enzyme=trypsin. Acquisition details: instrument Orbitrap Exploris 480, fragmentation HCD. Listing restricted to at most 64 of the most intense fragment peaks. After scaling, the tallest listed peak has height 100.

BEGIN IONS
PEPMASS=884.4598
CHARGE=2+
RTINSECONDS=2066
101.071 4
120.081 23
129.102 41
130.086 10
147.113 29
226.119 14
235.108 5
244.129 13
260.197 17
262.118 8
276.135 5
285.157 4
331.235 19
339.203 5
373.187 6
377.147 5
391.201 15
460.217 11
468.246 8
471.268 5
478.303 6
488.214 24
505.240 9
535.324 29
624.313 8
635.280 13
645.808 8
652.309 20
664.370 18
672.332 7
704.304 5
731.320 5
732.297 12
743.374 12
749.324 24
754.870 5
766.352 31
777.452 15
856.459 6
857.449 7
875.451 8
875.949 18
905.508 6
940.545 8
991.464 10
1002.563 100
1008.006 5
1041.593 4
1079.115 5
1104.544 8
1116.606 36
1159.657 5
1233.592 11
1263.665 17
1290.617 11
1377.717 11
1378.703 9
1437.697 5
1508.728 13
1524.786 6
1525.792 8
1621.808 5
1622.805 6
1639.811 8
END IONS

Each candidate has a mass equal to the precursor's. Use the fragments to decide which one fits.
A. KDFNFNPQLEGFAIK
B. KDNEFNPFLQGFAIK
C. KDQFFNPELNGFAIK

A, peptide KDFNFNPQLEGFAIK. The b and y ion matches total 27 for A, 15 for B and 15 for C.

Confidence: 0.99
Fragment matches: 101.071 = immonium Q, 120.081 = immonium F, 129.102 = y(1)-H2O, 130.086 = y(1)-NH3, 147.113 = y(1), 226.119 = b(2)-H2O, 244.129 = b(2), 260.197 = y(2), 262.118 = int FN, 276.135 = int GFA, 331.235 = y(3), 339.203 = int PQL, 373.187 = b(3)-H2O, 377.147 = int DFN, 391.201 = b(3), 468.246 = int PQLE, 478.303 = y(4), 488.214 = b(4)-NH3, 505.240 = b(4), 535.324 = y(5), 624.313 = a(5), 635.280 = b(5)-NH3, 645.808 = b(11)^2+, 652.309 = b(5), 664.370 = y(6), 672.332 = int PQLEGF, 749.324 = b(6)-NH3, 754.870 = b(13)^2+, 766.352 = b(6), 777.452 = y(7), 875.451 = precursor-H2O^2+, 875.949 = precursor-NH3^2+, 905.508 = y(8), 991.464 = b(8), 1002.563 = y(9), 1104.544 = b(9), 1116.606 = y(10), 1233.592 = b(10), 1263.665 = y(11), 1290.617 = b(11), 1377.717 = y(12), 1508.728 = b(13), 1524.786 = y(13), 1525.792 = y(13) M+1, 1621.808 = b(14), 1622.805 = b(14) M+1, 1639.811 = y(14)